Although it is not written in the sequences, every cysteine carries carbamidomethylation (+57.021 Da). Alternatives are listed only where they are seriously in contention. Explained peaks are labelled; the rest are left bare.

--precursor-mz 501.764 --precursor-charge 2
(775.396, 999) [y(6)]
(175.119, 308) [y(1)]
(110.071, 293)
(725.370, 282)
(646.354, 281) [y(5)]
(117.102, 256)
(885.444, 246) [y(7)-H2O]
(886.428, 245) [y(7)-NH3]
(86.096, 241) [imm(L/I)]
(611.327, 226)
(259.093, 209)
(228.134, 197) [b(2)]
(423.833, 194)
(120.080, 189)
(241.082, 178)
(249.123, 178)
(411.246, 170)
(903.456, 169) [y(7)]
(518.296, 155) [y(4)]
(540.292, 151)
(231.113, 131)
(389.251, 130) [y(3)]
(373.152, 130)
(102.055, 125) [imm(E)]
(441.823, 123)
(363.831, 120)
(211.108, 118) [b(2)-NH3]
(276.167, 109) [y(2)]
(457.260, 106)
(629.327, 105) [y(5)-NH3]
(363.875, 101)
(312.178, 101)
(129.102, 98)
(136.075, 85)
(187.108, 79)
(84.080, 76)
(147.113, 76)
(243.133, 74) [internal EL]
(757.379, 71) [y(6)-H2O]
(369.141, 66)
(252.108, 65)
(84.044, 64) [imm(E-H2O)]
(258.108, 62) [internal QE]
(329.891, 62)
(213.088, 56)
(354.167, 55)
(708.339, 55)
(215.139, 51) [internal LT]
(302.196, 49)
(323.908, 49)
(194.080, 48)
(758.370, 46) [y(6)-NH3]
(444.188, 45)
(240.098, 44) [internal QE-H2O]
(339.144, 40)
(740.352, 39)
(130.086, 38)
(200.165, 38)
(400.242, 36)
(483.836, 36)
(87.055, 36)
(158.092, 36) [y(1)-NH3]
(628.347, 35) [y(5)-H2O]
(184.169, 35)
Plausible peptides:
1. VQEQELTR | almost certain, 99%
Formula: C41H71N13O16
Stretches of unproven order: none

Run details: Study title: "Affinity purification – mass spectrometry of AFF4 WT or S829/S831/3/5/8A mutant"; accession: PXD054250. The sample is from Homo sapiens. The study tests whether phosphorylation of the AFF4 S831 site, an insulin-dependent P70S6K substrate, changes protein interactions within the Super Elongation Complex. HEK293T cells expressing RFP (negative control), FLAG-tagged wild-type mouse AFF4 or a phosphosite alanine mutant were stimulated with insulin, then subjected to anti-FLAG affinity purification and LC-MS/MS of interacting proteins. Recorded for this sample: strain: HEK293T; material: cells; treatment: insulin; dose: 100 nM; time: 30 min; extract: anti-FLAG immunoprecipitation. The proteins underwent trypsin digestion. Acquired on Orbitrap Fusion Lumos. Peaks come from MaxQuant's processed lists, in which most multiply charged fragments are given as 1+.